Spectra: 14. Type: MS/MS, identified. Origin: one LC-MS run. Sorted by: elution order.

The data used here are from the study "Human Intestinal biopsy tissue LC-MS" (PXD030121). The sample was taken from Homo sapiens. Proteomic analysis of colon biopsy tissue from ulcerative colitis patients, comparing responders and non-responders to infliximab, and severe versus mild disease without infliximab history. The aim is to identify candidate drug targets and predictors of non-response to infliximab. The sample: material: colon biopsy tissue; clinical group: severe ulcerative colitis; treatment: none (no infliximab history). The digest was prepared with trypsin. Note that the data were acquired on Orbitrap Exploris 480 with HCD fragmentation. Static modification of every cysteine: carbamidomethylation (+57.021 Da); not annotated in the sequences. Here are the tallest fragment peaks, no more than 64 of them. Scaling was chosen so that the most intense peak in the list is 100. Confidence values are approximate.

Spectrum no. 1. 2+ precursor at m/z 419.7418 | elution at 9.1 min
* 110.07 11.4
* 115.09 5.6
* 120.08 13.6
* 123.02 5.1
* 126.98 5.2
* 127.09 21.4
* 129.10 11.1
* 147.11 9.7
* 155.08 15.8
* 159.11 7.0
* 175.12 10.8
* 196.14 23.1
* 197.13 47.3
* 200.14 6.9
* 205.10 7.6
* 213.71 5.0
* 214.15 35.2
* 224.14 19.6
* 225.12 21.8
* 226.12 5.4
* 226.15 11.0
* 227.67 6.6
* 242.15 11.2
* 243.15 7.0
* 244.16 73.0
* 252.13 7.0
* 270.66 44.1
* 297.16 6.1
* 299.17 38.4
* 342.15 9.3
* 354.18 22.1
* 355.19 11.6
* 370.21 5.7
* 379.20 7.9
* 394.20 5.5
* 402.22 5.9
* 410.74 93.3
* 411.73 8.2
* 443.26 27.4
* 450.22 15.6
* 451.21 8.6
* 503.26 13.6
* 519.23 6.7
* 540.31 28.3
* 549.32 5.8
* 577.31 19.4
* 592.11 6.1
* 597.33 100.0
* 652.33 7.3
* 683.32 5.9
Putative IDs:
1. QLGPAQPK [99%]
Mass error: -2.1 ppm | Measured neutral mass: 837.469 Da
Labelled peaks:
  127.09 internal-GP-CO
  129.10 y1-H2O+
  147.11 y1+
  155.08 internal-GP
  214.15 a2+
  224.14 b2-H2O+
  225.12 b2-NH3+
  226.12 internal-QP
  226.15 y2-H2O+
  242.15 b2+
  244.16 y2+
  270.66 y5++
  297.16 internal-PAQ
  299.17 b3+
  354.18 internal-GPAQ
  355.19 y3-NH3+
  379.20 b4-NH3+
  410.74 precursor-H2O++
  443.26 y4+
  540.31 y5+
  577.31 b6-H2O+
  597.33 y6+

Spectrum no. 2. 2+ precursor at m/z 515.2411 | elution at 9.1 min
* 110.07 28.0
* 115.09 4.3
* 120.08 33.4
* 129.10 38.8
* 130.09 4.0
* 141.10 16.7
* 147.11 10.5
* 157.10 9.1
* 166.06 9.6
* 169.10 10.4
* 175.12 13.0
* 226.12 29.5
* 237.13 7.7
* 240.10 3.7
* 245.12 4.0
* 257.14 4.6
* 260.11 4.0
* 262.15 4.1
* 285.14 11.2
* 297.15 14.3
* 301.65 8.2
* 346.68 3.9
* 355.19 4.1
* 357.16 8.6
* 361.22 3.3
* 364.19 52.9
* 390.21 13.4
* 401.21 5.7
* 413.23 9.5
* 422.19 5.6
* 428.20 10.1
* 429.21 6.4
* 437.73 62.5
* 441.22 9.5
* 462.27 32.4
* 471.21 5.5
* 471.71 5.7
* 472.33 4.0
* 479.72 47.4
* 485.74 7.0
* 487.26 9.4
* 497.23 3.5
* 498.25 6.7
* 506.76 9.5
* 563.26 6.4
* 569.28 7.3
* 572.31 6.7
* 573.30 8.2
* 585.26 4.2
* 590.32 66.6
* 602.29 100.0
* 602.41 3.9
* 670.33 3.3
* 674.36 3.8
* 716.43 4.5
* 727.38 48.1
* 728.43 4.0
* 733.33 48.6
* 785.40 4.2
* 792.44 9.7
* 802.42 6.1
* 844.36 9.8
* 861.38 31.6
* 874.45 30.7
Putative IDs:
1. APQMPDSQR [99%]
Mass error: -3.2 ppm | Measured neutral mass: 1028.468 Da
Labelled peaks:
  141.10 a2+
  169.10 b2+
  175.12 y1+
  297.15 b3+
  301.65 y5++
  357.16 internal-PQM
  390.21 y3+
  422.19 y7-H2O++
  428.20 b4+
  471.21 y8-NH3++
  471.71 y8-NH3++ M+1
  479.72 y8++
  585.26 y5-NH3+
  602.29 y5+
  733.33 y6+
  844.36 y7-NH3+
  861.38 y7+
Further peaks fit a co-eluting peptide: GVFHQTVSR (2+), giving b2+ 157.10, y2+ 262.15, y3+ 361.22, b4+ 441.22, y4+ 462.27, b5+ 569.28, y5+ 590.32, b6+ 670.33, y6+ 727.38, y7+ 874.45

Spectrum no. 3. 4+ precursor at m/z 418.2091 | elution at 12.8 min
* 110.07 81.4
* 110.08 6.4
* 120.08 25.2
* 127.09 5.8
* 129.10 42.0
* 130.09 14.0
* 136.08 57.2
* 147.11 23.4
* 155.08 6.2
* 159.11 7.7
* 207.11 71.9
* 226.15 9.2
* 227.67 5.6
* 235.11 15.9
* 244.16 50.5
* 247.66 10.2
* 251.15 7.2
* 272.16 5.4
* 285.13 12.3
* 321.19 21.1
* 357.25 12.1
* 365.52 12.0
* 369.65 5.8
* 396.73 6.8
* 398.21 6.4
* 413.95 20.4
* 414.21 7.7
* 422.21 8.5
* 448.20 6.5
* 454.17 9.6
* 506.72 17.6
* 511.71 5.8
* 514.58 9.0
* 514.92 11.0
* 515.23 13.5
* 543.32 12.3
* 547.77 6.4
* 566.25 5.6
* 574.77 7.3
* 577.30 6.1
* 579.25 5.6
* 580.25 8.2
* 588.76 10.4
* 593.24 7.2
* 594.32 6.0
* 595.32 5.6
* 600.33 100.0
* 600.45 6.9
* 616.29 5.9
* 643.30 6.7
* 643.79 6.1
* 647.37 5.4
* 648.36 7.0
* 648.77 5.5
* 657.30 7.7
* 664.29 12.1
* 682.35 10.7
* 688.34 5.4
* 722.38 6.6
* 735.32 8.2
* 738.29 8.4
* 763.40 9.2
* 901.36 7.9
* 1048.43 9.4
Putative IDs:
1. KYFHHNSDFHIPK [99%]
Mass error: -5.3 ppm | Measured neutral mass: 1668.807 Da
Labelled peaks:
  110.07 immonium H
  120.08 immonium F
  129.10 y1-H2O+
  130.09 y1-NH3+
  136.08 immonium Y
  147.11 y1+
  226.15 y2-H2O+
  244.16 y2+
  247.66 y4++
  251.15 internal-HI
  285.13 internal-FH
  321.19 y5++
  357.25 y3+
  365.52 y9+++
  398.21 internal-FHI
  413.95 precursor-NH3++++
  414.21 b6++
  422.21 b3-NH3+
  448.20 internal-YFH
  454.17 internal-HNSD
  506.72 b8-NH3++
  514.58 y12+++
  514.92 y12+++ M+1
  515.23 b8++
  547.77 y9++
  580.25 b9-NH3++
  588.76 b9++
  616.29 y10++
  648.77 b10-NH3++
  657.30 b10++

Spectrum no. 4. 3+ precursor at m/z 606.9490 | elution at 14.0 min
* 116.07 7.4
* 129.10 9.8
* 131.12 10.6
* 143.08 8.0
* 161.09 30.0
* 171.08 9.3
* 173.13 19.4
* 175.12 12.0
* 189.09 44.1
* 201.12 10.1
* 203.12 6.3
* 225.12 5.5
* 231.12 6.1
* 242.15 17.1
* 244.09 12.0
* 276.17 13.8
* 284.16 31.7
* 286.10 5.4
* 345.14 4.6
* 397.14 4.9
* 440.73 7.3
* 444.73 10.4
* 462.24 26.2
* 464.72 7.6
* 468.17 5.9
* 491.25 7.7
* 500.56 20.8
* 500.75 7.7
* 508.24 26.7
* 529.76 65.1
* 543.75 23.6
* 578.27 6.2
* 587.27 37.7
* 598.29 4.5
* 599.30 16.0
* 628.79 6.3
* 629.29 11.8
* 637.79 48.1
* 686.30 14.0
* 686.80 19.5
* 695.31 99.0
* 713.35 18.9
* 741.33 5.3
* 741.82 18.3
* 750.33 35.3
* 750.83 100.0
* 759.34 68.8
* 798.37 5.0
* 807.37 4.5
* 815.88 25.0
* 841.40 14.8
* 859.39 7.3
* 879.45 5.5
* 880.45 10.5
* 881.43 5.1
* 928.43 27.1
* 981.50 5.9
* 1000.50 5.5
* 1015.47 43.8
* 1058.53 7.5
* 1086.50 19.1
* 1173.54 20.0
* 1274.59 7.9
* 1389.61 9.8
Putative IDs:
1. TSIQDTSASSQNHWTR [99%]
Mass error: -2.2 ppm | Measured neutral mass: 1817.825 Da
Labelled peaks:
  161.09 a2+
  171.08 b2-H2O+
  173.13 internal-SI-CO
  175.12 y1+
  189.09 b2+
  201.12 internal-SI
  242.15 internal-IQ
  244.09 internal-QD
  276.17 y2+
  284.16 b3-H2O+
  345.14 internal-QDT
  462.24 y3+
  464.72 y7++
  508.24 y8++
  543.75 y9++
  578.27 y10-H2O++
  587.27 y10++
  599.30 y4+
  628.79 y11-H2O++
  637.79 y11++
  686.30 y12-H2O++
  686.80 y12-NH3++
  695.31 y12++
  713.35 y5+
  750.33 y13-H2O++
  750.83 y13-NH3++
  759.34 y13++
  807.37 y14-NH3++
  815.88 y14++
  841.40 y6+
  859.39 y15++
  928.43 y7+
  1015.47 y8+
  1086.50 y9+
  1173.54 y10+
  1274.59 y11+
  1389.61 y12+

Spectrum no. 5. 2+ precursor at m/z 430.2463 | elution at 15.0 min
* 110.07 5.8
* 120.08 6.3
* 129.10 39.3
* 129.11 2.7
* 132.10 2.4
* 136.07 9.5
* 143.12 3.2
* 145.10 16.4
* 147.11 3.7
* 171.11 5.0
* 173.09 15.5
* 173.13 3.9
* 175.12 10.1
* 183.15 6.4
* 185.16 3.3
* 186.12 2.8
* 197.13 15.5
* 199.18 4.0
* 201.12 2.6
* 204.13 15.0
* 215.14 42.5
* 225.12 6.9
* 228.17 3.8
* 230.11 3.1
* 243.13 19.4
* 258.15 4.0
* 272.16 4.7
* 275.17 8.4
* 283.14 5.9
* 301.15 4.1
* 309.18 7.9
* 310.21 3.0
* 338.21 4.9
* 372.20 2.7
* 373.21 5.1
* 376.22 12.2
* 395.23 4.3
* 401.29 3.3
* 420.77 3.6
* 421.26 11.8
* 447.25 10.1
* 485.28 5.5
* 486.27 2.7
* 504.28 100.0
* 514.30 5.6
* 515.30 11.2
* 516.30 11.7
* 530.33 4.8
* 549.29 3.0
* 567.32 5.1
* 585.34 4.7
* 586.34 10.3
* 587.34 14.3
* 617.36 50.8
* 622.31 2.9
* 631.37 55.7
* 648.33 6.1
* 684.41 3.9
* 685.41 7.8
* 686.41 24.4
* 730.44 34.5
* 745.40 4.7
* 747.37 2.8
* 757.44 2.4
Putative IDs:
1. ELIGATAGK [99%]
Mass error: -3.5 ppm | Measured neutral mass: 858.478 Da
Labelled peaks:
  129.10 y1-H2O+
  143.12 internal-IG-CO
  145.10 internal-AT-CO
  147.11 y1+
  171.11 internal-IG
  173.09 internal-AT
  186.12 y2-H2O+
  204.13 y2+
  215.14 a2+
  225.12 b2-H2O+
  230.11 internal-GAT
  243.13 b2+
  275.17 y3+
  301.15 internal-GATA
  309.18 y7++
  338.21 b3-H2O+
  376.22 y4+
  395.23 b4-H2O+
  447.25 y5+
  504.28 y6+
  617.36 y7+
  730.44 y8+

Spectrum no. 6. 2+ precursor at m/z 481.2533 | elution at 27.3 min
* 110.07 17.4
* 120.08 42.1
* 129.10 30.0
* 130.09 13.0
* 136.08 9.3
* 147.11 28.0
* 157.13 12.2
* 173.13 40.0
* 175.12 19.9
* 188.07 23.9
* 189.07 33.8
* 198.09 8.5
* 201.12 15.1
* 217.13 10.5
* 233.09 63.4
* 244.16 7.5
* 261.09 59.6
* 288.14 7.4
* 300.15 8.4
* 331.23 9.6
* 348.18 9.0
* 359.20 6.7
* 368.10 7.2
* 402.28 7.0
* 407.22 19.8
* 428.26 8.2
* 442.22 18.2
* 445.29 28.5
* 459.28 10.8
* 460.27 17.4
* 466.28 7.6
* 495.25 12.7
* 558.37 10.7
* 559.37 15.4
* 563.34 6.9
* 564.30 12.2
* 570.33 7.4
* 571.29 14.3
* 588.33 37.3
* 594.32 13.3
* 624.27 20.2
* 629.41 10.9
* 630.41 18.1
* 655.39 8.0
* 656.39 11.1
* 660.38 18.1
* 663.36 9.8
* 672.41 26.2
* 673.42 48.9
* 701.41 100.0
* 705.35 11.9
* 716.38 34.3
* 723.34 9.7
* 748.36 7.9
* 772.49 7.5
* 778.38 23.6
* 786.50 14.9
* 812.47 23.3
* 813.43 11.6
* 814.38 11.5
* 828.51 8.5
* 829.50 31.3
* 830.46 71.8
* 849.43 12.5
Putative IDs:
1. MEIQEAIK [99%]
Mass error: -3.1 ppm | Measured neutral mass: 960.492 Da
Labelled peaks:
  129.10 y1-H2O+
  130.09 y1-NH3+
  147.11 y1+
  233.09 a2+
  261.09 b2+
  331.23 y3+
  407.22 y7-NH3++
  460.27 y4+
  570.33 y5-H2O+
  588.33 y5+
  701.41 y6+
  813.43 y7-NH3+
  830.46 y7+

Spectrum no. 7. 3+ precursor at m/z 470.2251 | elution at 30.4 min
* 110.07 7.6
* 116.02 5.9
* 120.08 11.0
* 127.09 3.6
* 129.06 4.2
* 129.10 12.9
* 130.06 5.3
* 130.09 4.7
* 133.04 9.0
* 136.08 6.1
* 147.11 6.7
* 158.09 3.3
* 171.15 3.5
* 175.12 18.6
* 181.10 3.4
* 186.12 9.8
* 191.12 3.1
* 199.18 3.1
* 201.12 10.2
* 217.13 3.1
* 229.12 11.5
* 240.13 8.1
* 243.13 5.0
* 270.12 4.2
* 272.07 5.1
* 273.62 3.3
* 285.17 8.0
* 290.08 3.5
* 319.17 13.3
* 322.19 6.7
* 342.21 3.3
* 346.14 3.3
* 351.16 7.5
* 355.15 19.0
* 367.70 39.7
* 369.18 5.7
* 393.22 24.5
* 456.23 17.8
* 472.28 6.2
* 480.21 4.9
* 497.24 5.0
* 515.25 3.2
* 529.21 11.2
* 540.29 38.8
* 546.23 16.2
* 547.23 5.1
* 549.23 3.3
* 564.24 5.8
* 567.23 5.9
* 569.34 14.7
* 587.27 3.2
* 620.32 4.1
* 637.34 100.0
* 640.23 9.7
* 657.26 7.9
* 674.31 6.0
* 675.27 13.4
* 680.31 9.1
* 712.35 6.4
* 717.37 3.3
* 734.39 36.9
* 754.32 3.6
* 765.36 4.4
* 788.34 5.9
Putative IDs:
1. EKECQPPFAFR [99%]
Mass error: -5.0 ppm | Measured neutral mass: 1407.653 Da
Labelled peaks:
  120.08 immonium F
  133.04 immonium C(cam)
  158.09 y1-NH3+
  175.12 y1+
  240.13 b2-H2O+
  272.07 internal-EC-H2O
  290.08 internal-EC
  319.17 y5++
  322.19 y2+
  367.70 y6++
  393.22 y3+
  529.21 b4-H2O+
  540.29 y4+
  546.23 internal-KECQ
  620.32 y5-NH3+
  637.34 y5+
  657.26 b5-H2O+
  675.27 b5+
  717.37 y6-NH3+
  734.39 y6+

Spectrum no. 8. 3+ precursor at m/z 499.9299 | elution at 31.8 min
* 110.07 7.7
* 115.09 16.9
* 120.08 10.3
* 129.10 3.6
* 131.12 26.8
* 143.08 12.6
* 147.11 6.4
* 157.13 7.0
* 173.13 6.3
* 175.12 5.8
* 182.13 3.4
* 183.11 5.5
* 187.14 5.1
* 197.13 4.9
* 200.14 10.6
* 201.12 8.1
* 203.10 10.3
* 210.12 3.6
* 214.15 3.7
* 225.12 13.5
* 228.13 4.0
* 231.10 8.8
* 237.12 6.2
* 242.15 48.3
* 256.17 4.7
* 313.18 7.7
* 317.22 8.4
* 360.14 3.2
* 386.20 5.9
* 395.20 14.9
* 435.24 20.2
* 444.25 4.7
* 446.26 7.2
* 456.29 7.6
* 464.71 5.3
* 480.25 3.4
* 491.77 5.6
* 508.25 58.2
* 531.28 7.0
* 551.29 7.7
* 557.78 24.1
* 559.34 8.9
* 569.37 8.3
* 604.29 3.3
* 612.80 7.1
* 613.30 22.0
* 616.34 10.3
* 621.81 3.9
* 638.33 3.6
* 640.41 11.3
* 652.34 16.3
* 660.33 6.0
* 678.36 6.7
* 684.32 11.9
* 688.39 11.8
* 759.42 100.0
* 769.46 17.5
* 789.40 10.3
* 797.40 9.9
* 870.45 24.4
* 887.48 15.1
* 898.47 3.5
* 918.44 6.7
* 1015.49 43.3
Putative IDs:
1. AALQVPEHTAFGTR [99%]
Mass error: -3.8 ppm | Measured neutral mass: 1496.768 Da
Labelled peaks:
  110.07 immonium H
  115.09 a2+
  120.08 immonium F
  143.08 b2+
  175.12 y1+
  256.17 b3+
  386.20 y7-H2O++
  395.20 y7++
  480.25 y4+
  508.25 y9++
  551.29 y5+
  557.78 y10++
  612.80 y11-H2O++
  613.30 y11-NH3++
  621.81 y11++
  652.34 y6+
  678.36 y12++
  789.40 y7+
  918.44 y8+
  1015.49 y9+
Further peaks fit a co-eluting peptide: LQAEIEGLK (2+), giving y1+ 147.11, b2+ 242.15, b3+ 313.18, y3+ 317.22, y4+ 446.26, y5+ 559.34, y6+ 688.39, y7+ 759.42, y8+ 887.48

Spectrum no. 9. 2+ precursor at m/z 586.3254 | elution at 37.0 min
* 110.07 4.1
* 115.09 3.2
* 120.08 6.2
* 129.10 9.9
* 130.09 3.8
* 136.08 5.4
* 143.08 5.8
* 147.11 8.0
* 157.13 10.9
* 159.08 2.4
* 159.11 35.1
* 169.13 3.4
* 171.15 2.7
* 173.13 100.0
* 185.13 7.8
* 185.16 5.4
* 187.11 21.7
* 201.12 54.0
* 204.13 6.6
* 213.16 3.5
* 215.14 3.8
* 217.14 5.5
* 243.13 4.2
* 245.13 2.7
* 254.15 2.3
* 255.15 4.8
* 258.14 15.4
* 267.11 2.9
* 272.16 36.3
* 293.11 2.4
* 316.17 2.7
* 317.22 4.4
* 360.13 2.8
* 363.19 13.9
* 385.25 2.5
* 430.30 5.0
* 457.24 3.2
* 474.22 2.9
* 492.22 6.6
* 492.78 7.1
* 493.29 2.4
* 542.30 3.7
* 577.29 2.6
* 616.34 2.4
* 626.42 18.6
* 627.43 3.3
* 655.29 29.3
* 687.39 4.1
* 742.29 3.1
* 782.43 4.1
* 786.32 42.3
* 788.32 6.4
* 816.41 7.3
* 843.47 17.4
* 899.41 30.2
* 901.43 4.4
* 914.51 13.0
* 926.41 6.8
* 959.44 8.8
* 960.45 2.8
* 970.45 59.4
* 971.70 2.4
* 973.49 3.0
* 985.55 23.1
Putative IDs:
1. SVAAGCPVLLGK [99%]
Mass error: -5.8 ppm | Measured neutral mass: 1170.636 Da
Labelled peaks:
  129.10 y1-H2O+
  130.09 y1-NH3+
  147.11 y1+
  159.11 a2+
  187.11 b2+
  204.13 y2+
  258.14 b3+
  317.22 y3+
  360.13 internal-AAGC
  430.30 y4+
  626.42 y6+
  843.47 y8+
  914.51 y9+
  985.55 y10+
Further peaks fit a co-eluting peptide: SLALMYESEK (2+), giving b2+ 201.12, b3+ 272.16, y3+ 363.19, y5+ 655.29, y7+ 899.41, y8+ 970.45

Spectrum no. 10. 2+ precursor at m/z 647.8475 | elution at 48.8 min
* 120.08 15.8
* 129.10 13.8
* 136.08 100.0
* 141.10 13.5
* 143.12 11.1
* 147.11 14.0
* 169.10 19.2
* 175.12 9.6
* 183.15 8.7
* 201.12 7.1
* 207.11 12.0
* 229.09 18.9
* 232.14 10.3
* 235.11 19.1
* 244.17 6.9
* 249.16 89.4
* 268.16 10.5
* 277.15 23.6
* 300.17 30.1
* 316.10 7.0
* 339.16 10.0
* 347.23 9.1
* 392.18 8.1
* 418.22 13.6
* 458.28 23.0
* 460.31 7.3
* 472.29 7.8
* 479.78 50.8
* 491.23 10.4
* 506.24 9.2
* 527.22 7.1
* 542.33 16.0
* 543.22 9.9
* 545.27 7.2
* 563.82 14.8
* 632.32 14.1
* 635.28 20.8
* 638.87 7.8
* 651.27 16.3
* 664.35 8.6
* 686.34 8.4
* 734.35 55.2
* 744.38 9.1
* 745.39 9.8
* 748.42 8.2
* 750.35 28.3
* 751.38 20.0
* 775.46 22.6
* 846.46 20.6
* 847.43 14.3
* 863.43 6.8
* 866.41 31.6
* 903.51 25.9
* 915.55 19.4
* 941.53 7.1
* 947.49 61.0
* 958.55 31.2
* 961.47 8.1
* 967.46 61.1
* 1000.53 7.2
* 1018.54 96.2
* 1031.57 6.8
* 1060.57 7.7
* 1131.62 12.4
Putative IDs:
1. YLDGAESVLTVK [99%]
Mass error: -0.9 ppm | Measured neutral mass: 1293.680 Da
Labelled peaks:
  129.10 y1-H2O+
  136.08 immonium Y
  147.11 y1+
  249.16 a2+
  277.15 b2+
  347.23 y3+
  392.18 b3+
  460.31 y4+
  775.46 y7+
  903.51 y9+
  1000.53 y10-H2O+
  1018.54 y10+
  1131.62 y11+

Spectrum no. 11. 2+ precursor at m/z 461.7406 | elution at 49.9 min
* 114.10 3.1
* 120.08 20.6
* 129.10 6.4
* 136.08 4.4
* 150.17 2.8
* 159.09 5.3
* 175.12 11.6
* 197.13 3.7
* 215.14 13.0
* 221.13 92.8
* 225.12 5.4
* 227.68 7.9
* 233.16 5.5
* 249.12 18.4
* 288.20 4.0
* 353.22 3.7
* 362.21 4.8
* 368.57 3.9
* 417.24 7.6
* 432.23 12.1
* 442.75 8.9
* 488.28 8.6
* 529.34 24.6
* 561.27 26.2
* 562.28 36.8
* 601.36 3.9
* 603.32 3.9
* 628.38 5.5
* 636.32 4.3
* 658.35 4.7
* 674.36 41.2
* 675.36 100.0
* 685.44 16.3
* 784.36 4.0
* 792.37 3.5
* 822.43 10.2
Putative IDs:
1. TFLEAWR [99%]
Mass error: -4.6 ppm | Measured neutral mass: 921.467 Da
Labelled peaks:
  120.08 immonium F
  159.09 immonium W
  175.12 y1+
  221.13 a2+
  249.12 b2+
  362.21 b3+
  432.23 y3+
  561.27 y4+
  562.28 b5+
  674.36 y5+

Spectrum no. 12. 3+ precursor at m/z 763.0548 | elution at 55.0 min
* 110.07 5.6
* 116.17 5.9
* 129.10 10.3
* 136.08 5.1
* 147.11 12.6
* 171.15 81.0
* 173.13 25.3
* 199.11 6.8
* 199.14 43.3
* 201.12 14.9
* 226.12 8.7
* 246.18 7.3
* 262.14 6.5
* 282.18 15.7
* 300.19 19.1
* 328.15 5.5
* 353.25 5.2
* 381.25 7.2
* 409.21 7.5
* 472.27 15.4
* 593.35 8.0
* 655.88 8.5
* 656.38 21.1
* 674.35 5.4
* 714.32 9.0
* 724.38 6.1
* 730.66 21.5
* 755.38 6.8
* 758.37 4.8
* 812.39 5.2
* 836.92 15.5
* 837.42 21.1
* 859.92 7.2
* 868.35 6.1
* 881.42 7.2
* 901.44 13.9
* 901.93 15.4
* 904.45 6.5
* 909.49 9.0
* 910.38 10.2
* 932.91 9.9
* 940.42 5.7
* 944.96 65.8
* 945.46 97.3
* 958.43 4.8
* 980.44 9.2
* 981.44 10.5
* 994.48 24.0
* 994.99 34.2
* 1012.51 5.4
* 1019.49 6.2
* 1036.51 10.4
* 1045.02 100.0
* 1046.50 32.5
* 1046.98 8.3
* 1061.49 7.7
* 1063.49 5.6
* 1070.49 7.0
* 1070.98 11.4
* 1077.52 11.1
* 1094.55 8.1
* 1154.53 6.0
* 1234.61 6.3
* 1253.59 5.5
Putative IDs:
1. VVTVSEYYLRPVSQQEFDK [99%]
Mass error: -4.6 ppm | Measured neutral mass: 2286.143 Da
Labelled peaks:
  129.10 y1-H2O+
  136.08 immonium Y
  147.11 y1+
  171.15 a2+
  173.13 internal-VT-CO
  199.14 b2+
  201.12 internal-VT
  262.14 y2+
  282.18 b3-H2O+
  300.19 b3+
  381.25 b4-H2O+
  409.21 y3+
  755.38 y12++
  836.92 y13++
  837.42 y13++ M+1
  901.44 y14++
  944.96 y15++
  945.46 y15++ M+1
  994.48 y16++
  994.99 y16++ M+1
  1036.51 y17-NH3++
  1045.02 y17++
  1077.52 y9+
  1094.55 y18++

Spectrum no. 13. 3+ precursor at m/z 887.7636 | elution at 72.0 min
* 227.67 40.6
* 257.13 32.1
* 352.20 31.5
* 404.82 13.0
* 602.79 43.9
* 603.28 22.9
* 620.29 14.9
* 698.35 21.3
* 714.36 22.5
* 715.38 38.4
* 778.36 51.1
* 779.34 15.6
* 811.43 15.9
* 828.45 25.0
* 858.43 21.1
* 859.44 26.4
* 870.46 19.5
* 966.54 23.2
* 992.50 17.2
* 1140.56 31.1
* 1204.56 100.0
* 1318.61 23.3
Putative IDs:
1. QQLPTFLQQMQNPDTLSAM(ox)SNPR [90%]
Mass error: +0.1 ppm | Measured neutral mass: 2660.269 Da
Labelled peaks:
  257.13 b2+
  352.20 b3-H2O+
  602.79 y11++
  620.29 y5+
  698.35 b6-NH3+
  714.36 y7-CH4SO+
  715.38 b6+
  778.36 y7+
  1204.56 y11+
  1318.61 y12+

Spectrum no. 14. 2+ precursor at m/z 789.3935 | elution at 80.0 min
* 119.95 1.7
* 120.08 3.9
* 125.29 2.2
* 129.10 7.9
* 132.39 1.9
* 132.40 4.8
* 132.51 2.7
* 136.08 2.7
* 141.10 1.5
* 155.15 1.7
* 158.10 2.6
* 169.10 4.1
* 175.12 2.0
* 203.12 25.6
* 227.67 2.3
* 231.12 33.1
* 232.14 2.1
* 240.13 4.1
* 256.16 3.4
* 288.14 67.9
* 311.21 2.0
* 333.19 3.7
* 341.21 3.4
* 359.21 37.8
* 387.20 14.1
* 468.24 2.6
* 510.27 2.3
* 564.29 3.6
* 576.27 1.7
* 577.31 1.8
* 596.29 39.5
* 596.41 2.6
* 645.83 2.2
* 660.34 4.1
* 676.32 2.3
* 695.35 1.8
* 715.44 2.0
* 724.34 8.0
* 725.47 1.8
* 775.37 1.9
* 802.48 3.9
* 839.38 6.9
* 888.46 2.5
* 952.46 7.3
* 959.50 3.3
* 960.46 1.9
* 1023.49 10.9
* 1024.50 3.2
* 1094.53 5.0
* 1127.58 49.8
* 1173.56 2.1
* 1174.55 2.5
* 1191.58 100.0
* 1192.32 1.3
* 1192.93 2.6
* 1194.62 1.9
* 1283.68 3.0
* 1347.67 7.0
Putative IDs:
1. MVGVPAALDM(ox)MLTGR [85%]
2. MVGVPAALDMM(ox)LTGR [10%]
The fragments leave the site open.
Mass error: -3.2 ppm | Measured neutral mass: 1576.772 Da
Labelled peaks for the leading candidate:
  141.10 internal-PA-CO
  169.10 internal-PA
  175.12 y1+
  203.12 a2+
  231.12 b2+
  232.14 y2+
  240.13 internal-PAA
  256.16 internal-VGV
  288.14 b3+
  333.19 y3+
  359.21 a4+
  387.20 b4+
  468.24 internal-PAALD
  564.29 y11-CH4SO++
  577.31 y5+
  596.29 y11++
  645.83 y12++
  660.34 y6-CH4SO+
  724.34 y6+
  775.37 y7-CH4SO+
  839.38 y7+
  888.46 y8-CH4SO+
  952.46 y8+
  959.50 y9-CH4SO+
  1023.49 y9+
  1094.53 y10+
  1127.58 y11-CH4SO+
  1173.56 y11-H2O+
  1174.55 y11-NH3+
  1191.58 y11+
  1283.68 y13-CH4SO+
  1347.67 y13+